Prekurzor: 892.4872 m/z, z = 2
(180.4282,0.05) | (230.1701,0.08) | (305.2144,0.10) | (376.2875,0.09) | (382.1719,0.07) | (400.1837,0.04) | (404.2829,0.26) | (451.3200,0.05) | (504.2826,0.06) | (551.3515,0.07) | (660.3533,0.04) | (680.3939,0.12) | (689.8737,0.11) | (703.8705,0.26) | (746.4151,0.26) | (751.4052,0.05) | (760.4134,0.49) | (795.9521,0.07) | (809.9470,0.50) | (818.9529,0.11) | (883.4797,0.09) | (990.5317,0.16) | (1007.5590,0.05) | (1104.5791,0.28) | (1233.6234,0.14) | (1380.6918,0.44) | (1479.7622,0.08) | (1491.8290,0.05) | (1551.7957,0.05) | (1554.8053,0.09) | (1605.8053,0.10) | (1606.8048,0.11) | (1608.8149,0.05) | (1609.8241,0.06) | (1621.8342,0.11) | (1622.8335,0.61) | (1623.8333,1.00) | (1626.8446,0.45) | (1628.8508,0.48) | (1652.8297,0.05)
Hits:
* [+304.2071]-VFEGNRPTNSIVF (very high, 99%)
Formula: C75[13C]7H127N19[15N]2O23; Theoretical neutral mass: 1782.9589 Da; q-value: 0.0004; From protein: Glucose-6-phosphate isomerase (Gpi, P06745); Protein positions: 467-479; Organism: Mus musculus; Neutral mass: 1782.960 Da; Peptide ends: one end was not made by the enzyme
Assigned peaks:
(180.4282,0.05) <?> | (230.1701,0.08) <?> | (305.2144,0.10) <intact tag> | (376.2875,0.09) <a1> | (382.1719,0.07) <?> | (400.1837,0.04) <int(PTNS)> | (404.2829,0.26) <b1> | (451.3200,0.05) <?> | (504.2826,0.06) <b6²⁺> | (551.3515,0.07) <b2> | (660.3533,0.04) <b9²⁺> | (680.3939,0.12) <b3> | (689.8737,0.11) <?> | (703.8705,0.26) <b10²⁺> | (746.4151,0.26) <?> | (751.4052,0.05) <b11-H2O²⁺> | (760.4134,0.49) <b11²⁺> | (795.9521,0.07) <?> | (809.9470,0.50) <b12²⁺> | (818.9529,0.11) <?> | (883.4797,0.09) <precursor-H2O²⁺> | (990.5317,0.16) <b6-NH3> | (1007.5590,0.05) <b6> | (1104.5791,0.28) <y10> | (1233.6234,0.14) <y11> | (1380.6918,0.44) <y12> | (1479.7622,0.08) <?> | (1491.8290,0.05) <?> | (1551.7957,0.05) <?> | (1554.8053,0.09) <?> | (1605.8053,0.10) <?> | (1606.8048,0.11) <?> | (1608.8149,0.05) <?> | (1609.8241,0.06) <?> | (1621.8342,0.11) <?> | (1622.8335,0.61) <?> | (1623.8333,1.00) <?> | (1626.8446,0.45) <?> | (1628.8508,0.48) <?> | (1652.8297,0.05) <?>

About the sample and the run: The origin of the sample is Mus musculus. Streptavidin bead enrichment of biotinylated proteins, on-bead trypsin digestion, TMTpro labelling, pooling, high-pH reversed-phase fractionation (6 or 12 fractions); nanoLC on Accucore C18 with FAIMS on Orbitrap Exploris 480 or Ascend, HCD MS2. Recorded for this sample: extract: streptavidin-enriched biotinylated proteins; fraction: fraction 8. Proteolytic enzyme: trypsin. The peptide ions were fragmented by HCD.